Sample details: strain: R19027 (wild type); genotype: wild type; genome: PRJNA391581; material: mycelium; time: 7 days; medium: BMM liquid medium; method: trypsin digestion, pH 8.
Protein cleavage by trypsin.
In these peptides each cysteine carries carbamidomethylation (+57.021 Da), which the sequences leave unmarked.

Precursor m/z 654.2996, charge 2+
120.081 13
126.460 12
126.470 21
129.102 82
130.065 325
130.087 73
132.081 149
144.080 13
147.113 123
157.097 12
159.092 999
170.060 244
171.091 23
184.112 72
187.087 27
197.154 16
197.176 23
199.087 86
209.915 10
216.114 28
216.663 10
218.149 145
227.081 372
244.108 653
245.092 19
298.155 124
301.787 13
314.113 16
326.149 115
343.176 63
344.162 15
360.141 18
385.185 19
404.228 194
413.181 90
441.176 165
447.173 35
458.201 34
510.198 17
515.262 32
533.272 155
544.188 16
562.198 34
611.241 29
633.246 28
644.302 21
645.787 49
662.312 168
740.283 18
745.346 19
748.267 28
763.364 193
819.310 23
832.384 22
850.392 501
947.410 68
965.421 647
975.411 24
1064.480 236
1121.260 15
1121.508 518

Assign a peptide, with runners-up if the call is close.
WGVDSTEEWAK
Match confidence: 99%
Lower-ranked matches: none in contention

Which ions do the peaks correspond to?
y1 (147.113), y2 (218.149), y3 (404.228), y4 (533.272), y5 (662.312), y6 (763.364), y7 (850.392), y8 (965.421), y9 (1064.480), y10 (1121.508), b2 (244.108), b3 (343.176), b4 (458.201), y1-H2O (129.102), y1-NH3 (130.087), y4-H2O (515.262), y5-H2O (644.302), y6-H2O (745.346), y7-H2O (832.384), y8-H2O (947.410), a2 (216.114), precursor-NH3^2 (645.787), int. GV (157.097), int. TEE (360.141), int. STEE (447.173), Imm-W (159.092)

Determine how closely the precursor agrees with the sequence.
From the calculated m/z, 654.2988, an error of +1.3 ppm follows.

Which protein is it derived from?
Gylcosyl hydrolase 115 C-terminal domain-containing protein (SMACR_06373, A0A8S8ZMS3), residues 519 to 529.

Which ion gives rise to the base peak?
That peak, m/z 159.092, is Imm-W: the immonium ion of tryptophan.